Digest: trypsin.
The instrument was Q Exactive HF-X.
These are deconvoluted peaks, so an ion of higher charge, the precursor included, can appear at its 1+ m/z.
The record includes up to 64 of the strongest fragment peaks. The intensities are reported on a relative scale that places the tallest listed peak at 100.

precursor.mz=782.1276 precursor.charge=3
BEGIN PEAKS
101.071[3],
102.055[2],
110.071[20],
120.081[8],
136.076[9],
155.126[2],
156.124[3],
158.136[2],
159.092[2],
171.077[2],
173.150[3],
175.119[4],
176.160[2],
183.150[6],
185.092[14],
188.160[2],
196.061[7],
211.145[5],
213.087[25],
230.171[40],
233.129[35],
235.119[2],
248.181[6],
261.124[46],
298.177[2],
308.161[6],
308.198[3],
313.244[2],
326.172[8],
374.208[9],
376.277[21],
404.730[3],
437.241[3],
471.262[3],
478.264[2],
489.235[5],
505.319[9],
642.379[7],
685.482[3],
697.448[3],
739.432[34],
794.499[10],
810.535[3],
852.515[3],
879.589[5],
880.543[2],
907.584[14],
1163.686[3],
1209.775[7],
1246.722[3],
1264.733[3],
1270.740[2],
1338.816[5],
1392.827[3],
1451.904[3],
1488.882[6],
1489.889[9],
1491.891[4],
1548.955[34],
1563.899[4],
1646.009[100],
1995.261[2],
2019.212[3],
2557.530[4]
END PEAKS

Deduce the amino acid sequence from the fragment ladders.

Given a precursor m/z of 782.1276 and a charge of 3+, the neutral mass equals 2343.361 Da.

With water plus a proton (19.018) as the starting point, the y ladder from the C-terminus reads:
y1 376.277: +357.259 = K(+229.16)
y2 505.319: +129.042 = E
y3 642.379: +137.060 = H
y4 739.432: +97.053 = P
y5 852.515: +113.083 = L/I
y6 1209.775: +357.260 = K(+229.16)
y7 1338.816: +129.041 = E
y8 1451.904: +113.088 = L/I
y9 1548.955: +97.051 = P
y10 1646.009: +97.054 = P
y? 2019.212: +373.203 = a gap, not read here
How far from the last y ion to MH+? 325.16 = a gap, not read here

b series (read from the N-terminus; start 1.007, a proton):
b2 213.087: +212.080 = a gap (could be D + P, in either order)
b3 326.172: +113.085 = L/I

These steps get as far as <212.080>L<373.203>PPLEK[+229.1629]LPHEK[+229.1629], leaving the gaps open. Mass does not tell L from I, so L stands for either.

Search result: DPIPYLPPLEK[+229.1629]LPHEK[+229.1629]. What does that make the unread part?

- DP: calculated 212.080, observed 212.080
- PYL: calculated 373.200, observed 373.203
Peptide mass: 2343.361 Da (calculated).

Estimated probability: 0.99
Fragment ions: 1646.009 is y10 | 261.124 is int PY | 230.171 is whole tag | 233.129 is int PY-CO | 1548.955 is y9 | 739.432 is y4 | 213.087 is b2 | 376.277 is y1 | 110.071 is imm. H | 185.092 is a2 | 907.584 is int PPLEK[+229.1629]L | 794.499 is int PPLEK[+229.1629] | 136.076 is imm. Y | 505.319 is y2 | 374.208 is int IPY | 326.172 is b3 | 1209.775 is y6 | 642.379 is y3 | 308.161 is b3-H2O | 183.150 is int PI-CO | 1338.816 is y7 | 211.145 is int PI | 1451.904 is y8 | 810.535 is int PLEK[+229.1629]L | 697.448 is int PLEK[+229.1629] | 308.198 is int PIP | 437.241 is int PPLE | 471.262 is int PIPY | 2019.212 is y13 | 852.515 is y5 | 298.177 is a3 | 235.119 is int PH | 102.055 is imm. E